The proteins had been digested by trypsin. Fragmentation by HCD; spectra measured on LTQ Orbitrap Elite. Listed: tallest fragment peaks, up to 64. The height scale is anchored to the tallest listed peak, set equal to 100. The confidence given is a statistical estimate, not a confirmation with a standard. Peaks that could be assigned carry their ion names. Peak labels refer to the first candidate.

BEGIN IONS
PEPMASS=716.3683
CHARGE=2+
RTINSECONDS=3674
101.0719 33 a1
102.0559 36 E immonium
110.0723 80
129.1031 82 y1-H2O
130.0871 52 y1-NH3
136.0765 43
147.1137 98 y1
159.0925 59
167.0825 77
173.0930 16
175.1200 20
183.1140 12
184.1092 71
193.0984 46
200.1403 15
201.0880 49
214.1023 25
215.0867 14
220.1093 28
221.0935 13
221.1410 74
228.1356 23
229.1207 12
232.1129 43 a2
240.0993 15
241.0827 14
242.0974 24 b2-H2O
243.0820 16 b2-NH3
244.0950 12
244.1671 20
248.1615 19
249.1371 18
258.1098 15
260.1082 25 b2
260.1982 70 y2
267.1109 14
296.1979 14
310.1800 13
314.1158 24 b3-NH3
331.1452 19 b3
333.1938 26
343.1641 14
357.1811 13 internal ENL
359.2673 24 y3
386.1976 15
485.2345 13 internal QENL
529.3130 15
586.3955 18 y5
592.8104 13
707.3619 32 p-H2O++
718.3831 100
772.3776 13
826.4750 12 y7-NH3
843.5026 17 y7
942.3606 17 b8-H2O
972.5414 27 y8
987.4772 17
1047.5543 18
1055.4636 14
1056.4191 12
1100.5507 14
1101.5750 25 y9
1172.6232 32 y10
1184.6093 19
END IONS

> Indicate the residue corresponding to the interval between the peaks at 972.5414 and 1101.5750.
The spacing of 129.0336 matches glutamate (E), whose residue mass is 129.0426.

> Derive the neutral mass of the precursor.
1430.722 Da, found by subtracting 1.00728 from the m/z and multiplying the difference by 2.

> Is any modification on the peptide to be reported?
Nope.

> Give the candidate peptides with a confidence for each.
- QMAEEQENLVLK (secure)

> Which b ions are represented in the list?
b2 and b3.

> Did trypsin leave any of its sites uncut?
No missed sites.

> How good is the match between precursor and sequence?
By calculation the m/z is 716.3610, which means an error of +10.1 ppm.

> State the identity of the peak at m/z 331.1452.
The ion b3 accounts for m/z 331.1452: the first 3 residues (QMA), charge 1+.